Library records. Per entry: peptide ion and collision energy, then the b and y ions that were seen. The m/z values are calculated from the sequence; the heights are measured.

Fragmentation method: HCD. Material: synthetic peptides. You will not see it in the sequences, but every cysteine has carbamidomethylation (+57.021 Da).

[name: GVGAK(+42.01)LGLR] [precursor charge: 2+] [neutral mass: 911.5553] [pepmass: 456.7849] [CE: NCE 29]
[157.097,200] [b2]
[175.119,80] [y1]
[214.119,90] [b3]
[285.156,30] [b4]
[288.203,30] [y2]
[314.711,120] [y5++]
[345.224,270] [y3]
[350.229,40] [y6++]
[378.740,100] [y7++]
[428.274,40] [y8++]
[455.261,10] [b5]
[458.309,330] [y4]
[628.414,280] [y5]
[699.451,90] [y6]
[756.473,1000] [y7]
$$$$

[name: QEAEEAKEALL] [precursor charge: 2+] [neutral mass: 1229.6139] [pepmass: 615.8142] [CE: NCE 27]
[132.102,866] [y1]
[245.186,657] [y2]
[258.108,731] [b2]
[316.223,45] [y3]
[329.146,299] [b3]
[445.266,60] [y4]
[451.745,30] [y8++]
[458.206,134] [b8++]
[487.264,30] [y9++]
[493.725,313] [b9++]
[550.267,388] [b10++]
[573.361,313] [y5]
[587.231,104] [b5]
[644.398,582] [y6]
[773.440,627] [y7]
[786.363,60] [b7]
[902.483,418] [y8]
[915.405,90] [b8]
[973.520,1000] [y9]
[986.443,418] [b9]
[1099.527,179] [b10]
[1102.563,119] [y10]
$$$$

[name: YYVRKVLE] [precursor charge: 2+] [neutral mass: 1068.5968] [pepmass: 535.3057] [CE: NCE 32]
[148.060,396] [y1]
[261.145,625] [y2]
[327.134,281] [b2]
[355.703,31] [b5++]
[372.242,52] [y6++]
[405.237,375] [b6++]
[453.774,260] [y7++]
[461.779,406] [b7++]
[488.308,52] [y4]
[582.303,83] [b4]
[644.409,229] [y5]
[710.398,531] [b5]
[743.477,1000] [y6]
[809.467,708] [b6]
[906.541,552] [y7]
[922.551,177] [b7]
$$$$

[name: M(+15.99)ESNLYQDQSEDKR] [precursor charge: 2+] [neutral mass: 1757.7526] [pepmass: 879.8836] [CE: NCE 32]
[175.119,260] [y1]
[277.085,430] [b2]
[303.214,900] [y2]
[364.117,140] [b3]
[418.241,110] [y3]
[478.160,210] [b4]
[503.233,30] [y8++]
[547.283,60] [y4]
[584.765,70] [y9++]
[591.244,370] [b5]
[634.315,200] [y5]
[641.307,50] [y10++]
[698.329,70] [y11++]
[741.845,200] [y12++]
[754.308,50] [b6]
[762.374,450] [y6]
[806.366,40] [y13++]
[877.401,530] [y7]
[882.366,30] [b7]
[997.393,30] [b8]
[1005.460,700] [y8]
[1125.452,10] [b9]
[1168.523,1000] [y9]
[1281.607,260] [y10]
[1395.650,170] [y11]
[1456.553,20] [b12]
[1482.682,190] [y12]
$$$$

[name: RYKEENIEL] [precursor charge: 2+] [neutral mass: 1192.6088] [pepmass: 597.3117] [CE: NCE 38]
[132.102,200] [y1]
[261.145,40] [y2]
[289.158,40] [b4++]
[320.172,500] [b2]
[353.680,140] [b5++]
[410.701,300] [b6++]
[448.267,140] [b3]
[467.243,130] [b7++]
[531.764,20] [b8++]
[577.309,210] [b4]
[706.352,460] [b5]
[820.395,1000] [b6]
[933.479,110] [b7]
[1062.521,80] [b8]
$$$$

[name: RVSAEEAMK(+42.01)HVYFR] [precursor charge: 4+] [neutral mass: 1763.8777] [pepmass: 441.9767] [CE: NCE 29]
[175.119,170] [y1]
[243.129,120] [y3++]
[256.177,80] [b2]
[322.187,130] [y2]
[341.513,50] [y7+++]
[343.209,360] [b3]
[361.193,260] [y5++]
[365.192,30] [y8+++]
[414.246,1000] [b4]
[446.245,460] [y6++]
[485.251,440] [y3]
[511.766,500] [y7++]
[543.289,710] [b5]
[547.284,590] [y8++]
[584.319,350] [y4]
[611.805,240] [y9++]
[672.331,210] [b6]
[721.378,600] [y5]
[743.368,20] [b7]
[891.484,190] [y6]
[1022.524,30] [y7]
$$$$

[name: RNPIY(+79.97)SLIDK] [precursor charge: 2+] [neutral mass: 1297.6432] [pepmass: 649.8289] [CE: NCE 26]
[147.113,500] [y1]
[262.140,1000] [y2]
[271.151,730] [b2]
[362.663,30] [b5++]
[375.224,210] [y3]
[462.721,70] [b7++]
[481.288,90] [b4]
[488.308,40] [y4]
[575.340,100] [y5]
[576.776,30] [b9++]
[724.318,150] [b5]
[811.350,130] [b6]
[818.370,40] [y6]
[924.434,490] [b7]
[1028.506,580] [y8]
[1037.518,980] [b8]
[1142.549,70] [y9]
[1152.545,640] [b9]
$$$$

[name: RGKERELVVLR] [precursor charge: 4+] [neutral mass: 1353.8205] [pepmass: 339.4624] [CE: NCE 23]
[175.119,120] [y1]
[194.139,80] [y3++]
[214.130,10] [b2]
[252.809,20] [b6+++]
[288.203,730] [y2]
[290.503,80] [b7+++]
[323.526,110] [b8+++]
[342.225,10] [b3]
[356.549,10] [b9+++]
[378.709,130] [b6++]
[387.271,980] [y3]
[435.251,630] [b7++]
[442.787,20] [y7++]
[484.785,1000] [b8++]
[486.340,70] [y4]
[507.309,30] [y8++]
[534.320,50] [b9++]
$$$$

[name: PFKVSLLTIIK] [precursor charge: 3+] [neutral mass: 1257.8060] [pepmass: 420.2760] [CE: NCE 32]
[147.113,740] [y1]
[187.144,330] [y3++]
[236.650,10] [b4++]
[237.668,40] [y4++]
[245.128,190] [b2]
[260.197,880] [y2]
[280.166,30] [b5++]
[294.210,30] [y5++]
[336.708,90] [b6++]
[373.223,250] [b3]
[373.281,280] [y3]
[393.250,30] [b7++]
[443.773,80] [b8++]
[472.292,180] [b4]
[474.329,1000] [y4]
[500.315,20] [b9++]
[507.850,60] [y9++]
[559.324,120] [b5]
[581.384,90] [y10++]
[587.413,640] [y5]
[672.408,210] [b6]
[700.497,110] [y6]
[785.492,100] [b7]
[787.529,190] [y7]
[999.624,30] [b9]
$$$$

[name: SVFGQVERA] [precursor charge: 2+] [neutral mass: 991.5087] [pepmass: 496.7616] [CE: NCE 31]
[187.108,250] [b2]
[246.156,70] [y2]
[301.666,20] [y5++]
[334.176,20] [b3]
[375.199,100] [y3]
[403.711,60] [y7++]
[474.267,180] [y4]
[602.326,160] [y5]
[659.347,720] [y6]
[806.416,1000] [y7]
$$$$

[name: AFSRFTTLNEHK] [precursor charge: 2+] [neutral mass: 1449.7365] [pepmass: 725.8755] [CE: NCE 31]
[147.113,180] [y1]
[219.113,80] [b2]
[284.172,660] [y2]
[413.214,70] [y3]
[462.246,100] [b4]
[519.772,50] [b9++]
[527.257,120] [y4]
[584.293,70] [b10++]
[609.314,50] [b5]
[616.823,40] [y10++]
[640.341,50] [y5]
[652.823,380] [b11++]
[710.362,80] [b6]
[741.389,60] [y6]
[811.410,110] [b7]
[842.437,50] [y7]
[924.494,200] [b8]
[989.505,50] [y8]
[1038.537,300] [b9]
[1167.579,1000] [b10]
[1232.638,20] [y10]
[1304.638,110] [b11]
$$$$

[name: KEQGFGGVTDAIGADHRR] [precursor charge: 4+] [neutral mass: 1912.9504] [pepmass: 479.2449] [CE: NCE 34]
[175.119,230] [y1]
[234.643,390] [y3++]
[258.145,50] [b2]
[292.157,20] [y4++]
[324.161,20] [b6++]
[327.675,20] [y5++]
[331.220,10] [y2]
[352.672,20] [b7++]
[356.186,260] [y6++]
[371.192,20] [y10+++]
[386.203,30] [b3]
[404.214,60] [y11+++]
[412.728,230] [y7++]
[443.225,120] [b4]
[448.246,790] [y8++]
[452.730,40] [b9++]
[468.279,200] [y3]
[505.760,560] [y9++]
[556.284,1000] [y10++]
[583.306,10] [y4]
[590.293,60] [b5]
[602.304,10] [b12++]
[605.818,50] [y11++]
[634.329,80] [y12++]
[647.315,50] [b6]
[654.343,90] [y5]
[662.839,150] [y13++]
[704.336,420] [b7]
[711.365,40] [y6]
[803.405,110] [b8]
$$$$